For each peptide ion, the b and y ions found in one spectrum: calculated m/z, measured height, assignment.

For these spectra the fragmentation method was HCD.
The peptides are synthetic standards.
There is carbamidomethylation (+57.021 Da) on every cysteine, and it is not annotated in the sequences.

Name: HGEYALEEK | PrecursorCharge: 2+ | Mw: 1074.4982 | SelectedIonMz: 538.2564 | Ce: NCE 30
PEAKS
147.113 60 <y1>
195.088 47 <b2>
276.155 67 <y2>
324.130 18 <b3>
405.198 19 <y3>
487.194 17 <b4>
558.231 50 <b5>
671.315 53 <b6>
752.383 20 <y6>
800.357 97 <b7>
881.425 22 <y7>
929.400 25 <b8>
938.447 100 <y8>

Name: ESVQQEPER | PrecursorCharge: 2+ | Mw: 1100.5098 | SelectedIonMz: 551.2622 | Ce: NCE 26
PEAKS
175.119 10 <y1>
217.082 12 <b2>
316.150 5 <b3>
393.691 30 <y6++>
401.214 100 <y3>
443.225 23 <y7++>
444.209 5 <b4>
530.257 56 <y4>
572.267 5 <b5>
658.315 89 <y5>
701.310 4 <b6>
786.374 65 <y6>
885.442 14 <y7>

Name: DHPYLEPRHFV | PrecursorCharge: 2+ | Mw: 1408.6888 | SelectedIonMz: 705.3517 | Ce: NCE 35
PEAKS
118.086 1 <y1>
253.093 100 <b2>
265.155 2 <y2>
350.146 4 <b3>
402.214 5 <y3>
449.251 1 <y7++>
513.209 3 <b4>
530.782 1 <y8++>
558.315 1 <y4>
579.309 8 <y9++>
626.293 1 <b5>
646.812 1 <b10++>
655.367 44 <y5>
755.336 1 <b6>
784.410 7 <y6>
897.494 14 <y7>
1060.557 13 <y8>
1157.610 63 <y9>

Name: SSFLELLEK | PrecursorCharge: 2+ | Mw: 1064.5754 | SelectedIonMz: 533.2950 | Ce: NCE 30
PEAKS
147.113 15 <y1>
175.071 40 <b2>
276.155 15 <y2>
322.140 16 <b3>
372.729 3 <y6++>
389.239 18 <y3>
435.224 4 <b4>
446.263 28 <y7++>
489.779 4 <y8++>
502.324 24 <y4>
631.366 83 <y5>
744.450 100 <y6>
891.519 83 <y7>
978.551 7 <y8>